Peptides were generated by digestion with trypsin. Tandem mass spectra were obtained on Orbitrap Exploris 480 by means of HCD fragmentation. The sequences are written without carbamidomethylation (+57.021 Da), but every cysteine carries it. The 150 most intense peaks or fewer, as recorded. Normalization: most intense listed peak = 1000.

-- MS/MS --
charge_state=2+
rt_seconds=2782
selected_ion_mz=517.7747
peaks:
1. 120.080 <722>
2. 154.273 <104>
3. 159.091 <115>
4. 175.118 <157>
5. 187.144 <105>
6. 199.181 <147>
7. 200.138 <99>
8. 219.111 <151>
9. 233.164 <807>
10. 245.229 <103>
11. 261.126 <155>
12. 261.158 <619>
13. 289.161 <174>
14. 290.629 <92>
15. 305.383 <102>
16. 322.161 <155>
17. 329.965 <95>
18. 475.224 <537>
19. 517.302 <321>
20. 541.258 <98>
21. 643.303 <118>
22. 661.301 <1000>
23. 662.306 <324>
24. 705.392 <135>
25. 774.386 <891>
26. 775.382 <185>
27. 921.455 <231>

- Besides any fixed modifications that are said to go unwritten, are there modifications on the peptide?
  Modifications to report: none.

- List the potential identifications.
  LFIWGENR
Match probability: 0.99

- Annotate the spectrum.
  * 661.301 = y5
* 774.386 = y6
* 233.164 = a2
* 120.080 = Imm-F
* 261.158 = b2
* 475.224 = y4
* 662.306 = y5 iso1
* 921.455 = y7
* 289.161 = y2
* 175.118 = y1
* 159.091 = Imm-W

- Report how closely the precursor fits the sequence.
  Calc. m/z 517.7745, error +0.3 ppm.

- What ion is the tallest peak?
  You are looking at y5 at m/z 661.301, which corresponds to the last 5 residues (WGENR), charge 1+.